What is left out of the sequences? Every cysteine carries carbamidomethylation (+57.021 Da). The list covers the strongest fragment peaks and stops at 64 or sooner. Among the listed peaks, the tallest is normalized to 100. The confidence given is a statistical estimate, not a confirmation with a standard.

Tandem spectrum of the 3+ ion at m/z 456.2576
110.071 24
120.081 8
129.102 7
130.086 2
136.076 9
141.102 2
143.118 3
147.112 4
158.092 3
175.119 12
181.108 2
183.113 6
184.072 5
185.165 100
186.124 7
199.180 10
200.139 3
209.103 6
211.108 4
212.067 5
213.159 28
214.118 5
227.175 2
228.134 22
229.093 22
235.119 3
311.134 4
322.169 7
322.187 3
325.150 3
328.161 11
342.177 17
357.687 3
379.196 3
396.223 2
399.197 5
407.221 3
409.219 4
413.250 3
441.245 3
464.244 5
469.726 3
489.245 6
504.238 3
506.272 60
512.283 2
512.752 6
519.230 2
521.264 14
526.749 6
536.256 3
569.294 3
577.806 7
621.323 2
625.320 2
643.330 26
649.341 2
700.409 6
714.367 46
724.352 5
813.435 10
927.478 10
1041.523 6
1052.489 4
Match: VIINNVAHPSFR
Estimated probability: 0.99
Chemical formula: C62H99N19O16; Calculated monoisotopic mass: 1365.7517 Da; Intensity explained: 84%; Bond coverage: 10 of 11; Residues the ladder does not order: V1-I2
Marked peaks: {"a2": 185.165, "y4": 506.272, "y6": 714.367, "b2": 213.159, "y5": 643.330, "imm(H)": 110.071, "int(IN)": 228.134, "int(NN)": 229.093, "int(INN)": 342.177, "y9²⁺": 521.264, "y1": 175.119, "int(NNV)": 328.161, "int(II-CO)": 199.180, "y8": 927.478, "y7": 813.435, "imm(F)": 120.081, "y10²⁺": 577.806, "y5²⁺": 322.169, "int(NV-CO)": 186.124, "y4-NH3": 489.245, "y9-NH3²⁺": 512.752, "int(AH)": 209.103, "y9": 1041.523, "y8²⁺": 464.244, "int(NV)": 214.118, "int(NNVA)": 399.197, "y3": 409.219, "int(HP)": 235.119, "int(IN-CO)": 200.139, "int(INNV)": 441.245, "y7²⁺": 407.221, "y2": 322.187, "y1-NH3": 158.092, "y10-NH3²⁺": 569.294, "y6²⁺": 357.687, "int(II)": 227.175, "int(AH-CO)": 181.108, "y5-H2O": 625.320}

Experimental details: The proteins had been digested by trypsin. Instrument = Q Exactive; fragmentation = HCD.